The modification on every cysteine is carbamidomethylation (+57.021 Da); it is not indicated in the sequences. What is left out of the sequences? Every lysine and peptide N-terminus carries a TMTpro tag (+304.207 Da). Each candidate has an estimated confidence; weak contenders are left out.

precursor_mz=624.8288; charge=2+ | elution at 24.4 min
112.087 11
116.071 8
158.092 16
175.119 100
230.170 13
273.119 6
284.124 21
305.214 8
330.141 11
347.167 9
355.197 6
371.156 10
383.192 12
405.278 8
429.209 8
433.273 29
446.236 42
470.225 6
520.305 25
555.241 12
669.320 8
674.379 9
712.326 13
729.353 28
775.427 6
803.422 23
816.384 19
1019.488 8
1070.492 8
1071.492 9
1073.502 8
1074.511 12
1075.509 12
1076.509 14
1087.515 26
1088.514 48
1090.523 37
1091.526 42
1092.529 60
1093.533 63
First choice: QSPGEVGDR [firm]
Molecular formula: C45[13C]7H86N14[15N]2O19
Monoisotopic mass: 1247.6431 Da
Mass error: -0.0 ppm
Share of listed intensity explained: 52%
Backbone bonds with an ion: 6 of 8
Protein's organism: Homo sapiens
Observed mass: 1247.643 Da
Residues whose order the peaks leave open: P3-G4, G7-D8
Ion assignments:
ion	m/z
y1	175.119
y3	347.167
y4	446.236
y7	729.353
y8	816.384
b1	433.273
b2	520.305
b4	674.379
b5	803.422
y1-NH3	158.092
y2-NH3	273.119
y3-NH3	330.141
y4-NH3	429.209
y7-NH3	712.326
a1	405.278
a5	775.427
int(PGE)	284.124
int(SPGE)	371.156
int(PGEV)	383.192
int(PGEVGD)	555.241
imm(R-NH3)	112.087
tag ion	305.214

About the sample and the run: Source organism: Homo sapiens. The digest was prepared with trypsin. The spectra come from Q Exactive, and fragmentation was by HCD.